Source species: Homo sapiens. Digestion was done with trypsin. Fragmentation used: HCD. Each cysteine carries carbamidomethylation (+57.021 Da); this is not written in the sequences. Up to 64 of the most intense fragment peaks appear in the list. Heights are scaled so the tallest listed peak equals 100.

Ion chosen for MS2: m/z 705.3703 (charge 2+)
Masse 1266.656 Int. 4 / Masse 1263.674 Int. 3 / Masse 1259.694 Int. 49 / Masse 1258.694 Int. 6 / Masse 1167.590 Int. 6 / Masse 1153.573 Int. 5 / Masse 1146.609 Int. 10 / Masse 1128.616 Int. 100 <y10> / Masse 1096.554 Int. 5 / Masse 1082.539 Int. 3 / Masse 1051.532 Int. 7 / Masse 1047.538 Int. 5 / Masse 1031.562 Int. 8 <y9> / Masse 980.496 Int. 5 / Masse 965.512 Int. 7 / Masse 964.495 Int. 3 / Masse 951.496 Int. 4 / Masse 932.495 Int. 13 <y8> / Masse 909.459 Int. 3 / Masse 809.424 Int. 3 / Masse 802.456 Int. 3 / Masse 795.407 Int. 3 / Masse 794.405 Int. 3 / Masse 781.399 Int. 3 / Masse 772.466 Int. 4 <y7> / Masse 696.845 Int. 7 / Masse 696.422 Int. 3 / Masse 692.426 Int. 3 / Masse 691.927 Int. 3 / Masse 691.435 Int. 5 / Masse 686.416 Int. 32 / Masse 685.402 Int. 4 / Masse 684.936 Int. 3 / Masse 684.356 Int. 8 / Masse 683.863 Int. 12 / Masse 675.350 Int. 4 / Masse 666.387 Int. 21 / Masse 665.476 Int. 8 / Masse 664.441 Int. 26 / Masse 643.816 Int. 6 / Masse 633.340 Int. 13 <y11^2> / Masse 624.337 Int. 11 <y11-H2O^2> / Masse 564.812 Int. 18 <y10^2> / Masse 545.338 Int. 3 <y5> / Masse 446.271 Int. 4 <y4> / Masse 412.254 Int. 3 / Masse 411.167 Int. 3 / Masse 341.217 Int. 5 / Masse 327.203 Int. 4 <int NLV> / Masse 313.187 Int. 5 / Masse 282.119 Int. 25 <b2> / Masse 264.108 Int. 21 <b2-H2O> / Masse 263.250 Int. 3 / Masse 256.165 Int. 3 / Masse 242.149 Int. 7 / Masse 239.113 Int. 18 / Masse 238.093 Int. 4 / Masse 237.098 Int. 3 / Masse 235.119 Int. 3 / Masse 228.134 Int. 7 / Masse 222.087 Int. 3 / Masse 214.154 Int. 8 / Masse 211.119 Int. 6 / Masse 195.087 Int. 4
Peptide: (carb)-THPVCNLVASLR [almost certain]
Mods: carbamylation on the N-terminus
Calculated monoisotopic mass: 1408.7245 Da
Cleavages seen: 7 of 11
Protein: Ubiquitin conjugation factor E4 B (UBE4B, O95155)
Organism: Homo sapiens
Neutral mass: 1408.726 Da
Residues whose order the peaks leave open: N6-L7, A9-R12